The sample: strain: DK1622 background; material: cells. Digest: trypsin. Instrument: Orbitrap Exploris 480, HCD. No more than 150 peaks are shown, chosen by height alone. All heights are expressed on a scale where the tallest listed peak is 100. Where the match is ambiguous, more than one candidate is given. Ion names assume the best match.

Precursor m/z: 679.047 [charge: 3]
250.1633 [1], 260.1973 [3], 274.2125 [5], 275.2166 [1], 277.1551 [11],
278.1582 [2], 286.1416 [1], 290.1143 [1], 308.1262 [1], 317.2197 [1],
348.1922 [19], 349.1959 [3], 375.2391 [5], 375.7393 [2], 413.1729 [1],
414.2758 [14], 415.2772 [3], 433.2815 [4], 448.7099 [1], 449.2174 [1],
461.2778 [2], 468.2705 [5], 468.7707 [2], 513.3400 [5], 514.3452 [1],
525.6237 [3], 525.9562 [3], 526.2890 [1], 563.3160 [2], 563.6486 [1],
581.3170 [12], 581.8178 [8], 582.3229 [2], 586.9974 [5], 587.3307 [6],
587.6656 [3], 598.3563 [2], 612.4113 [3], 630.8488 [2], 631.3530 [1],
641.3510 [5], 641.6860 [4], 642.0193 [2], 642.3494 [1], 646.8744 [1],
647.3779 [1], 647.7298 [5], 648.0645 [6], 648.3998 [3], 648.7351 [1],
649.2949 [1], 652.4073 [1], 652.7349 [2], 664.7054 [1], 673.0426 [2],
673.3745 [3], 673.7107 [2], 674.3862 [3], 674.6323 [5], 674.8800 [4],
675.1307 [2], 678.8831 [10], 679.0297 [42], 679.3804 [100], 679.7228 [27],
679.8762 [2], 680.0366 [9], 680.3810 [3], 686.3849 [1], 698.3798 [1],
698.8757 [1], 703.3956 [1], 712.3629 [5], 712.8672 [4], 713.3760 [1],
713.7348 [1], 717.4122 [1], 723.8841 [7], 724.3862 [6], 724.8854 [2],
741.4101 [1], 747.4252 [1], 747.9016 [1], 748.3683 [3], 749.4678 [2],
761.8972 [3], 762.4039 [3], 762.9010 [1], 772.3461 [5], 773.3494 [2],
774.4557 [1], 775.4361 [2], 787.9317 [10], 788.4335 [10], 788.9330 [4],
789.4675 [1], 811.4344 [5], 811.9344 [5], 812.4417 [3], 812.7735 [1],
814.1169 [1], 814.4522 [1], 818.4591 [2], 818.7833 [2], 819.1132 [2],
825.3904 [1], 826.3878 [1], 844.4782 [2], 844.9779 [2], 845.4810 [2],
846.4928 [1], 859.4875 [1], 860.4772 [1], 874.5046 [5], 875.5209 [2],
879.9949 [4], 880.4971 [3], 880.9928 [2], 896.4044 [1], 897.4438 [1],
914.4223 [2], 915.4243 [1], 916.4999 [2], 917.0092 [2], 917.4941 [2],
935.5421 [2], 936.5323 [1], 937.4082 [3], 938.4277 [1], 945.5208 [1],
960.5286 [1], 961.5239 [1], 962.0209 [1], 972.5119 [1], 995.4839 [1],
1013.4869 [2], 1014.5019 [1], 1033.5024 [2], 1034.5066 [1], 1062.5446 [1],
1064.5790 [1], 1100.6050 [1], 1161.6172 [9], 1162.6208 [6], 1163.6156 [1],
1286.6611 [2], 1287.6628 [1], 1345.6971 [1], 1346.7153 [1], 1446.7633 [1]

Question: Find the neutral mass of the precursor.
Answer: 2034.119 Da, obtained as 3 × (m/z − 1.00728).

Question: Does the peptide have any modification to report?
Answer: Nope.

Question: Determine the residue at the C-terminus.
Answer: Lysine [K].

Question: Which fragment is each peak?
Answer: 348.19: b3 | 414.28: y4 | 581.32: y11²⁺ | 277.16: b2 | 787.93: y15²⁺ | 788.43: y15²⁺+i | 1161.62: y11 | 581.82: y11²⁺+i | 723.88: y14²⁺ | 724.39: y14²⁺+i | 587.33: y17³⁺+i | 1162.62: y11+i | 587.00: y17³⁺ | 641.35: y18³⁺ | 811.93: b15²⁺+i | 811.43: b15²⁺ | 375.24: y7²⁺ | 874.50: b8 | 712.36: b13²⁺ | 513.34: y5 | 468.27: y9²⁺ | 641.69: y18³⁺+i | 788.93: y15²⁺+2i | 879.99: y17²⁺ | 712.87: b13²⁺+i | 433.28: a4 | 880.50: y17²⁺+i | 761.90: b14²⁺ | 762.40: b14²⁺+i | 587.67: y17³⁺+2i | 349.20: b3+i | 612.41: y6 | 812.44: b15²⁺+2i | 673.37: prec-H2O³⁺+i | 415.28: y4+i | 461.28: b4 | 642.02: y18³⁺+2i | 375.74: y7²⁺+i | 775.44: b7 | 844.48: y16²⁺ | 880.99: y17²⁺+2i | 630.85: y12²⁺ | 673.71: prec-H2O³⁺+2i | 724.89: y14²⁺+2i | 673.04: prec-H2O³⁺ | 844.98: y16²⁺+i | 1286.66: b12 | 582.32: y11²⁺+2i | 563.32: y16³⁺ | 845.48: y16²⁺+2i | 468.77: y9²⁺+i | 935.54: y9 | 917.01: b17²⁺+i | 916.50: b17²⁺ | 749.47: y7 | 278.16: b2+i | 563.65: y16³⁺+i | 642.35: y18³⁺+3i | 631.35: y12²⁺+i | 1287.66: b12+i | 1163.62: y11+2i | 961.52: y18²⁺ | 962.02: y18²⁺+i | 649.29: PEGEHV internal | 1064.58: y10 | 762.90: b14²⁺+2i | 1100.61: b10 | 317.22: y3 | 514.35: y5+i | 1446.76: y14 | 286.14: GEV internal

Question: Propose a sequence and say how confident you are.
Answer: LYAIKGEVPEGEHVVPLGK
Conf.: 0.99